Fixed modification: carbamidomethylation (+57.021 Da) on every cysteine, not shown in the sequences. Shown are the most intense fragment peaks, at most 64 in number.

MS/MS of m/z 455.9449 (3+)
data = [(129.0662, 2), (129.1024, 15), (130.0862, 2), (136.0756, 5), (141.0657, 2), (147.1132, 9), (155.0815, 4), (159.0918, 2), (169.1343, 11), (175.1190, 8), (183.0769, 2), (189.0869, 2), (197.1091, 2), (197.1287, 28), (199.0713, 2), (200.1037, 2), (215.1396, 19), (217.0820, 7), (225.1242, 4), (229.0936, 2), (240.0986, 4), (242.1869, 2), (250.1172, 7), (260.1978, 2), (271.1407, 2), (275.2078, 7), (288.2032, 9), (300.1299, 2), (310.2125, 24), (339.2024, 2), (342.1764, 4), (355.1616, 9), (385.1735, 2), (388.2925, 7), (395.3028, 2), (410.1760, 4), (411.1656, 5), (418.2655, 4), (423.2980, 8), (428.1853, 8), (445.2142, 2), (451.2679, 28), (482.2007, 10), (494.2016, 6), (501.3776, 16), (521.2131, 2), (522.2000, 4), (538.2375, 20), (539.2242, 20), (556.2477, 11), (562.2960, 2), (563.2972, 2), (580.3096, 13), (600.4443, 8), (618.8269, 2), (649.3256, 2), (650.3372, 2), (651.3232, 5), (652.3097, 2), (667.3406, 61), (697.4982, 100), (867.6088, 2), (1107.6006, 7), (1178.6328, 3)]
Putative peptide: QAGGNAGIPVIIKK, probability 99%
Mods: none | Error: -0.8 ppm | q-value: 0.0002 | Neutral mass: 1364.813 Da | Order not fixed by the main ion series: Q1-A2, G3-N5
Peak labels: 147.1132 is y1+, 275.2078 is y2+, 388.2925 is y3+, 501.3776 is y4+, 600.4443 is y5+, 697.4982 is y6+, 867.6088 is y8+, 200.1037 is b2+, 428.1853 is b5+, 556.2477 is b7+, 129.1024 is y1-H2O+, 130.0862 is y1-NH3+, 183.0769 is b2-NH3+, 240.0986 is b3-NH3+, 410.1760 is b5-H2O+, 411.1656 is b5-NH3+, 482.2007 is b6-NH3+, 538.2375 is b7-H2O+, 539.2242 is b7-NH3+, 651.3232 is b8-H2O+, 652.3097 is b8-NH3+, 129.0662 is internal AG, 169.1343 is internal PV-CO, 197.1287 is internal PV, 229.0936 is internal GGN, 242.1869 is internal IK, 300.1299 is internal AGGN, 310.2125 is internal IPV, 339.2024 is internal AGIP, 423.2980 is internal IPVI

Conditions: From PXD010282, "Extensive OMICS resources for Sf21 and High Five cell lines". Organisms in this study: Spodoptera frugiperda and Trichoplusia ni. Cleaved with trypsin. Charge deconvolution was applied to those fragments whose charge was readable.